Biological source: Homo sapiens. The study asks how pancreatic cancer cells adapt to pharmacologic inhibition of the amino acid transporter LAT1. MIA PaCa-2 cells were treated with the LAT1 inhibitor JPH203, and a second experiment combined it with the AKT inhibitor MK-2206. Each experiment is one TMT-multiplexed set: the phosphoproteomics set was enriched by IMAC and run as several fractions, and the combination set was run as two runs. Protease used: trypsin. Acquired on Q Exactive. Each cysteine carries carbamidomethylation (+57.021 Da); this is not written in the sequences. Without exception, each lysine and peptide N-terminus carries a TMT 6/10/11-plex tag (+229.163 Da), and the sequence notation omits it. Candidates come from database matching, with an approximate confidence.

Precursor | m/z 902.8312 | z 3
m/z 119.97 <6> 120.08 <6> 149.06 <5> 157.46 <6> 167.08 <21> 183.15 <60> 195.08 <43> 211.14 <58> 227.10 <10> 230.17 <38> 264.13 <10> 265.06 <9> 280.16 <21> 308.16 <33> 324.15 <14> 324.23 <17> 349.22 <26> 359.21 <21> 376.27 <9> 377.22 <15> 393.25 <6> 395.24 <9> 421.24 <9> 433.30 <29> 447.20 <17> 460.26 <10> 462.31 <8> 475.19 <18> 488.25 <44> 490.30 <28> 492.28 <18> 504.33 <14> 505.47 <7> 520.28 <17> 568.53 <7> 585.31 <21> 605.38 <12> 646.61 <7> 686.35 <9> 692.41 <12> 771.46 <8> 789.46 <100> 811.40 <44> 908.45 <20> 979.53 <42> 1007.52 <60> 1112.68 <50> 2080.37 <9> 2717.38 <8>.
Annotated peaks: {"376.27": "y(1) +K", "433.30": "y(2) +G", "504.33": "y(3) +A", "605.38": "y(4) +T", "692.41": "y(5) +S", "789.46": "y(6) +P", "395.24": "y(6)++", "1112.68": "y(9) +PIL", "359.21": "b(1) +E", "488.25": "b(2) +E", "585.31": "b(3) +P", "811.40": "b(5) +PE", "908.45": "b(6) +P", "1007.52": "b(7) +V", "771.46": "y(6)-H2O", "460.26": "a(2)", "979.53": "a(7)", "183.15": "internal-PI-CO", "211.14": "internal-PI", "227.10": "internal-EP", "265.06": "internal-PS[Phospho]", "324.15": "internal-EPP", "324.23": "internal-PII", "475.19": "internal-PS[Phospho]PI", "520.28": "internal-PPEPV", "230.17": "cleaved tag"}
Candidates:
  EEPPEPVPS[Phospho]PIIPILPSTAGK (0.99)
PTMs: phosphorylation on S9 | Calculated mass: 2705.4698 Da | Precursor error: +0.7 ppm | Explained intensity: 70% | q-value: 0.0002 | Protein match: Histone-lysine N-methyltransferase 2C (KMT2C, Q8NEZ4) | Residues: 4026-4046 | Organism: Homo sapiens | Neutral mass: 2705.472 Da | Order not fixed by the main ion series: P4-E5, P8-I12, P13-L15